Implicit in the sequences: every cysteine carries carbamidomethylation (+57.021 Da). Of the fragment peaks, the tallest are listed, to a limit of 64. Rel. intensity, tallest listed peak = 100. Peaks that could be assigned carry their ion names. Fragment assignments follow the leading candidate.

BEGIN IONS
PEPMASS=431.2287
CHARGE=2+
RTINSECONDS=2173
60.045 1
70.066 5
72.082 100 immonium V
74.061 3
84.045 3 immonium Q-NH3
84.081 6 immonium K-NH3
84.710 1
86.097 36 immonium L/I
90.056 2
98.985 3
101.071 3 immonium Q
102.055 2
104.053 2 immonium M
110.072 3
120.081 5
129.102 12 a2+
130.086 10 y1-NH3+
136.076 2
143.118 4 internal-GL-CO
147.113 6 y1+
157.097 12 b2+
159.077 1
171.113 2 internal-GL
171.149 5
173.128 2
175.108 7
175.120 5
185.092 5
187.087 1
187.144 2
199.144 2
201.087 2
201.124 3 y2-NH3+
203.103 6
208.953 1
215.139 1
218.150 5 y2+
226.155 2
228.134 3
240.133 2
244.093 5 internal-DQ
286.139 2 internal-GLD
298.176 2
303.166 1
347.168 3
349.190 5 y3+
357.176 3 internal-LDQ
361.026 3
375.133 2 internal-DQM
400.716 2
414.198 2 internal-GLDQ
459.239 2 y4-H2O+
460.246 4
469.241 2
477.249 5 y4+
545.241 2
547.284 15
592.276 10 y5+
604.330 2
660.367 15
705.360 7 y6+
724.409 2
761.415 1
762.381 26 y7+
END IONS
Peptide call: VGLDQMAK [near certain, 99%]
Elemental formula: C36H64N10O12S
Error: +0.3 ppm
Share of listed intensity explained: 68%
Bond coverage: 7 of 7
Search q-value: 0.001
From protein: Myosin-11 (MYH11, P35749)
Protein's organism: Homo sapiens
Observed mass: 860.443 Da
Peptide ends: one end was not made by the enzyme
Order taken from the database: none

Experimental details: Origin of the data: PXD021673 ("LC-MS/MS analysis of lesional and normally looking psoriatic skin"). The material is from Homo sapiens. The sample: material: healthy skin; clinical group: healthy volunteer. Proteins were subjected to digestion with trypsin. Instrument: Q Exactive, HCD.